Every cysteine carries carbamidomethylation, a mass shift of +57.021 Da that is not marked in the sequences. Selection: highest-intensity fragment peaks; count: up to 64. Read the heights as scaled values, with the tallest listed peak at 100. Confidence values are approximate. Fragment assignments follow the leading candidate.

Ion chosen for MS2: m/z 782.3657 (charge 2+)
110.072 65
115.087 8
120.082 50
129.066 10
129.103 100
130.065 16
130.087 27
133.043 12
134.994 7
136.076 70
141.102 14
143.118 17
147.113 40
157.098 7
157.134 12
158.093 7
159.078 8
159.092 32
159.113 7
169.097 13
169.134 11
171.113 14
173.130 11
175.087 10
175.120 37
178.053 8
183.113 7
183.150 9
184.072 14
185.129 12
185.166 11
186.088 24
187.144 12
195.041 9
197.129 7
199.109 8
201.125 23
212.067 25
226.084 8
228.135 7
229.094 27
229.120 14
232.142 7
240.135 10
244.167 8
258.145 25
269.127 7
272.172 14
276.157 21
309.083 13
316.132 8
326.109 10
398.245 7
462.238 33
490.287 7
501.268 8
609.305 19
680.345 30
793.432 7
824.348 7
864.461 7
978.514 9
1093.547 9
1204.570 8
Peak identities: {"147.11": "y1", "276.16": "y2", "462.24": "y3", "609.31": "y4", "680.35": "y5", "793.43": "y6", "864.46": "y7", "978.51": "y8", "1093.55": "y9", "229.09": "b2", "129.10": "y1-H2O", "130.09": "y1-NH3", "258.15": "y2-H2O", "1204.57": "y10-NH3", "212.07": "b2-NH3", "326.11": "b3-NH3", "120.08": "imm F", "159.09": "imm W"}
Putative peptide: NNNQDNAIAFWEK
Certainty: 0.99
PTMs: none; Formula: C68H98N20O23; Precursor mass error: +3.5 ppm; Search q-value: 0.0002; Neutral mass: 1562.717 Da

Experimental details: The study's record names Candidatus Kuenenia stuttgartensis and Candidatus Brocadia sapporoensis. The sample: material: enrichment culture biomass. Proteolysis was carried out with trypsin. The instrument in this experiment was Q Exactive; ions were fragmented by HCD.